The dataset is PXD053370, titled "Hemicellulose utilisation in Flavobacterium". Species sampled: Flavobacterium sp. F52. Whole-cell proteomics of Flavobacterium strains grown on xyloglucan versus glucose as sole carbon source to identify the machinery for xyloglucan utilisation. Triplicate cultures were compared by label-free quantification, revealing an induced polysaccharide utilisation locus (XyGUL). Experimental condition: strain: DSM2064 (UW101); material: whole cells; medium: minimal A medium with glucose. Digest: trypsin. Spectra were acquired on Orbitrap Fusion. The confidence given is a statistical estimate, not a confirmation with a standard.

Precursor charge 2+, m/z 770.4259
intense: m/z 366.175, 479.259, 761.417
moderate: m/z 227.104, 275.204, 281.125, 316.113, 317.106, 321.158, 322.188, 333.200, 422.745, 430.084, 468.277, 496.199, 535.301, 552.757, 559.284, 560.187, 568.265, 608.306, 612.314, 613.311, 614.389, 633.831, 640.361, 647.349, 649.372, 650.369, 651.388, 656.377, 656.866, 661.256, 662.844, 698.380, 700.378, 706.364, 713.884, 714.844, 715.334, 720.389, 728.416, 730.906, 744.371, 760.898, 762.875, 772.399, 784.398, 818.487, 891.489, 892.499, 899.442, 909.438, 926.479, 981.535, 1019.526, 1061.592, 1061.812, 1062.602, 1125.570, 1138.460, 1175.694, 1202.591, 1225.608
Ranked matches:
1) LDHLGIYNPELKK (confidence 99%)
Molecular formula: C71H114N18O20
Monoisotopic mass: 1538.8457 Da
Precursor mass error: -5.5 ppm
Intensity explained: 32%
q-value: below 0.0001
Neutral mass: 1538.837 Da
Residues the ladder does not order: G5-I6, P9-L11
Explained peaks:
275.204 → y2+
366.175 → b3+
468.277 → PELK internal
479.259 → b4+
568.265 → b10-NH3++
614.389 → y5+
649.372 → b6+
656.377 → y11++
713.884 → y12++
728.416 → y6+
761.417 → prec-H2O++
891.489 → y7+
909.438 → b8-NH3+
926.479 → b8+
1061.592 → y9+